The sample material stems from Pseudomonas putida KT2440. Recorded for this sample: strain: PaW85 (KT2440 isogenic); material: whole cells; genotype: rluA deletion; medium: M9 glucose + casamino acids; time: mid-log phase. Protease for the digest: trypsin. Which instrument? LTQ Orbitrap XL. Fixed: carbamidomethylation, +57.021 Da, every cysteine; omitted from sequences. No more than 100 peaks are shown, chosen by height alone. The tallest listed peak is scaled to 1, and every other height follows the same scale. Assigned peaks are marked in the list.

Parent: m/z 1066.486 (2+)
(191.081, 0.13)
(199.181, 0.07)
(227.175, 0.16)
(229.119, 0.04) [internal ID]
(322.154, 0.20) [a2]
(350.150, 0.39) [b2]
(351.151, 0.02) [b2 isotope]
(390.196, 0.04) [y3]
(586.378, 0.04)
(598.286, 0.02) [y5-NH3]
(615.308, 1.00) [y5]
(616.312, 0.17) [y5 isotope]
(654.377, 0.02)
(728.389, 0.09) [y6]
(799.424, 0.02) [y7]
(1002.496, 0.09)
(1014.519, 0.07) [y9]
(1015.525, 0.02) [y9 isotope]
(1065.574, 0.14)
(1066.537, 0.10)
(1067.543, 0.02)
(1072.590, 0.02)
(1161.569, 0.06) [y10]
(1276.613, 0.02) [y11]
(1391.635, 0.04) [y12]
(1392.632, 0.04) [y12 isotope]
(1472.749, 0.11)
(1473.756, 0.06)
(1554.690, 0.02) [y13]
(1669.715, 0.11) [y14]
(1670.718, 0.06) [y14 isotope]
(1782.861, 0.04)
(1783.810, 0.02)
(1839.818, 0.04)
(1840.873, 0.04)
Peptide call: YWIDYDDFSQALPQNEK, probability 75%; alternatively YWIDYDDFSQAIPQNEK, probability 25%
Mass alone cannot separate the I and L versions.